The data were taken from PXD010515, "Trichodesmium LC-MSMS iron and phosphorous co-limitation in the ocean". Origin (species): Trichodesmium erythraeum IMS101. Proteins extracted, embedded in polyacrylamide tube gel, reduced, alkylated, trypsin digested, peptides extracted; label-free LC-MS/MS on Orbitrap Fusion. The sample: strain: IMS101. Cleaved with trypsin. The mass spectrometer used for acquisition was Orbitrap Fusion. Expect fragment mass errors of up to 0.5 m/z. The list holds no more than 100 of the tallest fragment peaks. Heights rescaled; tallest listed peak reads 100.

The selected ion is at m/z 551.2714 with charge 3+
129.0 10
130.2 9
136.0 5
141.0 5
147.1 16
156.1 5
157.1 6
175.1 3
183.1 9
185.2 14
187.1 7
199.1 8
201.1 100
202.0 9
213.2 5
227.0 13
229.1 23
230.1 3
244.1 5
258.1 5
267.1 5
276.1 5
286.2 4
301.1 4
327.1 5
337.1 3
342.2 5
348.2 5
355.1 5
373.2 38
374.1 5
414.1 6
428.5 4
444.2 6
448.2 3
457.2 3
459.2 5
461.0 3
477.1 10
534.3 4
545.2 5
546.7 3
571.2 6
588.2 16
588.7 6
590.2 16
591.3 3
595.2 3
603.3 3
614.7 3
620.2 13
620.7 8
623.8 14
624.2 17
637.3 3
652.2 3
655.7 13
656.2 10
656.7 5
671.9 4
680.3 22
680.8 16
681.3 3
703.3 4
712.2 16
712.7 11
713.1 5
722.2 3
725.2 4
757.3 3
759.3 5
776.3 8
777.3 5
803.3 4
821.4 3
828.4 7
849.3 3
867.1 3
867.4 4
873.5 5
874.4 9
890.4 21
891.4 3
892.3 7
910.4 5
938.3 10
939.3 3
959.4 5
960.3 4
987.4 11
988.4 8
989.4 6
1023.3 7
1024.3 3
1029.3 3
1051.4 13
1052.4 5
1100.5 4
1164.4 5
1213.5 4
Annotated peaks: y1+ at 147.1, y2+ at 276.1, y3+ at 373.2, y4+ at 444.2, y7+ at 821.4, y9++ at 546.7, y10++ at 620.2, y11++ at 655.7, y12++ at 712.2, b2+ at 229.1, b3+ at 342.2, y1-H2O+ at 129.0, y2-H2O+ at 258.1, y3-H2O+ at 355.1, a2+ at 201.1, b12-NH3++ or b12-H2O++ at 680.3, y3+ iso1 at 374.1
Match: DILAFDREM[+15.9949]TAPEK
Confidence: firm
Modified residues: oxidation on M9
Theoretical neutral mass: 1650.7923 Da
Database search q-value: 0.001
Organism: Trichodesmium erythraeum